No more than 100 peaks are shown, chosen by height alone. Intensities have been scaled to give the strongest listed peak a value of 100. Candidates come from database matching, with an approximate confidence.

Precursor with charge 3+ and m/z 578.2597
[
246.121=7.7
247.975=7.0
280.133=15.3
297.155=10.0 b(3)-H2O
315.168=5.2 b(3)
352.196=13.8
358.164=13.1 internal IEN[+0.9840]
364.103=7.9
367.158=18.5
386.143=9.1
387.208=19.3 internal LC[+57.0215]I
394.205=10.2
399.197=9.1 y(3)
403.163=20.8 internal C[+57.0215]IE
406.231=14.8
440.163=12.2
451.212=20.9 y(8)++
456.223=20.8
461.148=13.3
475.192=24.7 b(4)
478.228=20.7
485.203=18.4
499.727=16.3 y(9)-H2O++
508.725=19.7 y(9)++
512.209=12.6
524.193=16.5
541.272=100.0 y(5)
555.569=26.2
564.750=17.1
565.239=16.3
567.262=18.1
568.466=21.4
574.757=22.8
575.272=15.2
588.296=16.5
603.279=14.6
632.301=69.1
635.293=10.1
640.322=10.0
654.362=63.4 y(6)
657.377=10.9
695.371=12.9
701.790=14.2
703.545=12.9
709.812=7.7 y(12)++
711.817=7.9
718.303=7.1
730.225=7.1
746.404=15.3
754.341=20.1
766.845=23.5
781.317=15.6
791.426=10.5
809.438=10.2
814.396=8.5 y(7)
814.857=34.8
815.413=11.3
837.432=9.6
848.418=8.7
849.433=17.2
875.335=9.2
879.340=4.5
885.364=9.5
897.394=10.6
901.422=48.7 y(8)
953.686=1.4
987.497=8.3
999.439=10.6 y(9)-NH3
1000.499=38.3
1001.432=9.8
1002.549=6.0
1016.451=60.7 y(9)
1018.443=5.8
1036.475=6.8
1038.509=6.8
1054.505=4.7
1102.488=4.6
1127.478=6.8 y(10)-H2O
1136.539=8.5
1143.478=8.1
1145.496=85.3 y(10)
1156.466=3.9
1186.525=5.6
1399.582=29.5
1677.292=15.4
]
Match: NSLC[+57.0215]IEN[+0.9840]SC[+57.0215]IAAHDK (almost certain)
Modified residues: carbamidomethylation on C4, deamidation on N7 and carbamidomethylation on C9
Elemental formula: C69H113N21O27S2
Calculated mass: 1731.7556 Da
Error: +1.0 ppm
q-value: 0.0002
Protein: Transforming growth factor-beta-induced protein ig-h3 (TGFBI, Q15582)
Stretches of unproven order: N1-L3, H13-K15

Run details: The material is from Homo sapiens. The digestion used trypsin. MS/MS acquired on timsTOF Pro. The software merged each recognised isotope cluster into one peak at charge 1.